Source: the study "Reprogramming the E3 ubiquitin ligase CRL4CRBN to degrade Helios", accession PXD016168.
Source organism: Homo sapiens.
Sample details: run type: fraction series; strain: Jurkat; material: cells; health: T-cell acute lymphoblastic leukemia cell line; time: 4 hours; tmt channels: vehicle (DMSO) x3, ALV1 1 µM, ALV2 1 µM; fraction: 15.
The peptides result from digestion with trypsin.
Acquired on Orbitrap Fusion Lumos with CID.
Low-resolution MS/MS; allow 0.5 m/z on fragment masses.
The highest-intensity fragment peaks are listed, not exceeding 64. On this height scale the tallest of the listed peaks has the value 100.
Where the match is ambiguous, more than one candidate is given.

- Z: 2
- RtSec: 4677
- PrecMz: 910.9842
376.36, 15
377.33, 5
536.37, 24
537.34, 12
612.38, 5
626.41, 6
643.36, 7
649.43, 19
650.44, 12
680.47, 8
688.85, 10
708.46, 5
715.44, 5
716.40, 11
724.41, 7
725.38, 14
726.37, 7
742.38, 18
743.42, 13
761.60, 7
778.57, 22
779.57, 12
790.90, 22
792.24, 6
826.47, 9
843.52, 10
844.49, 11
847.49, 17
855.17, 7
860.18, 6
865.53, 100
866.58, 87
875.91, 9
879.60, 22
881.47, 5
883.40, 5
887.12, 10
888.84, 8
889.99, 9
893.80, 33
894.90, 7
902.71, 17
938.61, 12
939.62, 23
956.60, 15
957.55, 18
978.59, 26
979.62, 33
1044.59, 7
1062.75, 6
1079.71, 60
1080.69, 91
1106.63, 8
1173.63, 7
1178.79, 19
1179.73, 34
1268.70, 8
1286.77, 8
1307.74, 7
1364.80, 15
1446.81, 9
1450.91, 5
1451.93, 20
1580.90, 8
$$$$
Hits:
  LQESGQVTISELC[Carbamidomethyl]K[TMT6plex]: 0.99
Mods: carbamidomethylation on C13 and a TMT 6/10/11-plex tag on K14; Elemental formula: C74[13C]4H134N19[15N]O27S; Monoisotopic mass: 1819.9553 Da; Share of listed intensity explained: 44%; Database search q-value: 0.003; From protein: E3 UFM1-protein ligase 1 (UFL1, O94874)
Marked peaks:
- 865.53: y5
- 1079.71: y7
- 978.59: y6
- 536.37: y2
- 939.62: b9-NH3
- 778.57: y4
- 1178.79: y8
- 649.43: y3
- 742.38: b7
- 847.49: y5-H2O
- 376.36: y1
- 956.60: b9
- 725.38: b7-NH3
- 779.57: y4 M+1
- 938.61: b9-H2O
- 843.52: b8
- 826.47: b8-NH3
- 1268.70: b12-NH3
- 761.60: y4-NH3
- 724.41: b7-H2O
- 726.37: b7-NH3 M+1
- 643.36: b6
- 626.41: b6-NH3
- 1062.75: y7-NH3
- 377.33: y1 M+1
- 1450.91: y11